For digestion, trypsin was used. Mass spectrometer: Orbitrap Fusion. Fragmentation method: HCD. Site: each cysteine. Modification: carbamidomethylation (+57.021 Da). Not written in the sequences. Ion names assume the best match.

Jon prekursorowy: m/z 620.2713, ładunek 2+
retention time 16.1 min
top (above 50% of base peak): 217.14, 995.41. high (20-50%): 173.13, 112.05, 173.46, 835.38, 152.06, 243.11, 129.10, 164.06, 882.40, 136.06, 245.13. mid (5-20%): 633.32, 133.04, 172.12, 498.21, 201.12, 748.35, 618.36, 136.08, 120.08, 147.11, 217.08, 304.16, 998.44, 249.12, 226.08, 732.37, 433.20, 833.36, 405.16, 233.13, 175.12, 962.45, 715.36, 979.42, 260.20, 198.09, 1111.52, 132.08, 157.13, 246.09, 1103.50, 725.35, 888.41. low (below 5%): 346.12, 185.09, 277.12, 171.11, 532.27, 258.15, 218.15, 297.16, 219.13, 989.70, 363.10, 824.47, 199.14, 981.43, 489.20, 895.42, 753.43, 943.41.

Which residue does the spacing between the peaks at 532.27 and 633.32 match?
The residue matching the gap of 101.05 is threonine (T), residue mass 101.05.

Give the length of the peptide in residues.
Residue count: 10.

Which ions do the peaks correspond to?
133.04 C(cam) immonium, 175.12 y_1+, 217.14 a_2+, 245.13 b_2+, 304.16 y_2+, 363.10 CSD internal, 405.16 b_3+, 433.20 y_3+, 489.20 y_8-H2O++, 498.21 y_8++, 532.27 y_4+, 633.32 y_5+, 748.35 y_6+, 835.38 y_7+, 995.41 y_8+

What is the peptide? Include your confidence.
#1 MICSDTVEER: confident, 99%